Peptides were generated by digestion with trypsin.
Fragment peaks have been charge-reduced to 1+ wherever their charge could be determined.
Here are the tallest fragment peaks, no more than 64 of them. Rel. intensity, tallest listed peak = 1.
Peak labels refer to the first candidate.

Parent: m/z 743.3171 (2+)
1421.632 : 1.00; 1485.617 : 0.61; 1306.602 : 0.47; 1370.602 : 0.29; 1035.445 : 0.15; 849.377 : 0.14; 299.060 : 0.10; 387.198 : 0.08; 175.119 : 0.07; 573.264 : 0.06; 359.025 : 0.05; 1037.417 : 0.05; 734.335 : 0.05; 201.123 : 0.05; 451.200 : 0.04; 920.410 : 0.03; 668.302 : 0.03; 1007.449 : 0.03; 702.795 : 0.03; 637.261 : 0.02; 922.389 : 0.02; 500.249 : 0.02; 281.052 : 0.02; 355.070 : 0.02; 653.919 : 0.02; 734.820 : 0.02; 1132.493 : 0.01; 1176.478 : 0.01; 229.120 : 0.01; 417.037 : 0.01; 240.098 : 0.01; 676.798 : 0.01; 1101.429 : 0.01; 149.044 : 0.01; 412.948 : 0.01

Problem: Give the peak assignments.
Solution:
1306.60,y11-CH4SO
1370.60,y11
1035.45,b9
849.38,b7
387.20,y3-CH4SO
175.12,y1
573.26,y5-CH4SO
1037.42,y9-CH4SO
201.12,a2
451.20,y3
920.41,b8
1007.45,a9
637.26,y5
922.39,y8-CH4SO
500.25,b4
229.12,b2
676.80,y11-H2O(2+)
1101.43,y9

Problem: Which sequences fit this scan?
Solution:
#1 DIRDFSDADM(+15.99)ER (prob. 99%)

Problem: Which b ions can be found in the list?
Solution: b2, b4, b7, b8 and b9.

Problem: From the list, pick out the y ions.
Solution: y1, y3, y5, y9 and y11.

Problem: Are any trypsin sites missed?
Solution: Cleavage was missed after R3, for a total of 1.